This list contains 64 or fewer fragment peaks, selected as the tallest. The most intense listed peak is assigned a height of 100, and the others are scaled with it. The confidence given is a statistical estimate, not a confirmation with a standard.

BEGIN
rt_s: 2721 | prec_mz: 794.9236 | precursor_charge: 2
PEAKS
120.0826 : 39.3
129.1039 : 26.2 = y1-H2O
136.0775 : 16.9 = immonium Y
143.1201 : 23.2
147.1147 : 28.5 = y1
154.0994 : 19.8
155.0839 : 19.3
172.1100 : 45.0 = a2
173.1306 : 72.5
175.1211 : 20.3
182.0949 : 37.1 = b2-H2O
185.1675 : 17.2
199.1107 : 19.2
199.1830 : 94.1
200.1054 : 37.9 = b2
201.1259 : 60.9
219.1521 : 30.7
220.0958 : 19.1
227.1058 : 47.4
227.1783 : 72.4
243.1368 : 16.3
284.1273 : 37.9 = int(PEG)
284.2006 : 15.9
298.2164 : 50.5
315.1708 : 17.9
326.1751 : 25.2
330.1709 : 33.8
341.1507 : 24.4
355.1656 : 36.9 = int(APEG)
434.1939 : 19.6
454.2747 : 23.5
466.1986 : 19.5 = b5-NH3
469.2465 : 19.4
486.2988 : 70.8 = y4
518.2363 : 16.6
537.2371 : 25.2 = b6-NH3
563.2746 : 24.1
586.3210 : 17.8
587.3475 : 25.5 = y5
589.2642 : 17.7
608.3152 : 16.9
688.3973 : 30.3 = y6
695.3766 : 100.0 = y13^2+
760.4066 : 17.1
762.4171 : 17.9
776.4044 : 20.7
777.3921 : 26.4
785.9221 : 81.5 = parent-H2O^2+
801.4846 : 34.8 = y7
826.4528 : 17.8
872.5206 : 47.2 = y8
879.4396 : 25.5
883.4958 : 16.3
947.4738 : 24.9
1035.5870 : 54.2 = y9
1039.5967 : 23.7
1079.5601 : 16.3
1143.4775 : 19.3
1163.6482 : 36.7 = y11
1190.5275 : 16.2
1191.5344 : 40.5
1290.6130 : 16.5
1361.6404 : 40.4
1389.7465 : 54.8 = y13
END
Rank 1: QAPEGAYALTTPIEK
Match confidence: 99%
Mods: none | Molecular formula: C71H113N17O24 | Calculated mass: 1587.8144 Da | Intensity explained: 41% | Cleavages seen: 9 of 14 | Neutral mass: 1587.833 Da | Specificity: one end was not made by the enzyme

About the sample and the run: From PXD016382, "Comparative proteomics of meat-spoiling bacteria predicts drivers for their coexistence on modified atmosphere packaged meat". Conditions of this sample: material: bacterial cells; medium: meat simulation medium; time: exponential growth phase. Enzyme used for proteolysis: trypsin. For these measurements the instrument was Q Exactive HF-X and fragmentation was done by HCD.